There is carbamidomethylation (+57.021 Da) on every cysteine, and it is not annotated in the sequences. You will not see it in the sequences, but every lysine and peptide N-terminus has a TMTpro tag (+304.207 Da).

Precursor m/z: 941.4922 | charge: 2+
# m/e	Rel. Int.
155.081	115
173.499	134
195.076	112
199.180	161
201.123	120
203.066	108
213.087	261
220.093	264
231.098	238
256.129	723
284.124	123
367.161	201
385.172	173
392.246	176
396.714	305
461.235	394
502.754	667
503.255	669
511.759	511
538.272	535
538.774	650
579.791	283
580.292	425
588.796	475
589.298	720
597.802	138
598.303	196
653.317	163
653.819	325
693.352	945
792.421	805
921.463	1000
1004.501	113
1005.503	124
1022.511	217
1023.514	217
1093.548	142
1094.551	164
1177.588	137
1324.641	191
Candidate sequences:
  SWDVETATELLLSN (confidence 99%)
Monoisotopic mass: 1880.9692 Da
Share of listed intensity explained: 32%
Cleavages seen: 7 of 13
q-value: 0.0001
Peak identities:
y2-NH3 203.066
y2 220.093
b1 392.246
b3 693.352
b4 792.421
b5 921.463
b6-H2O 1004.501
b6-H2O iso1 1005.503
b6 1022.511
b6 iso1 1023.514
b7 1093.548
b7 iso1 1094.551

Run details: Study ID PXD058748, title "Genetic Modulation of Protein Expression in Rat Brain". organism=Rattus norvegicus. Sample details: material: whole brain. enzyme=trypsin. Spectra were recorded on Orbitrap Fusion using HCD fragmentation.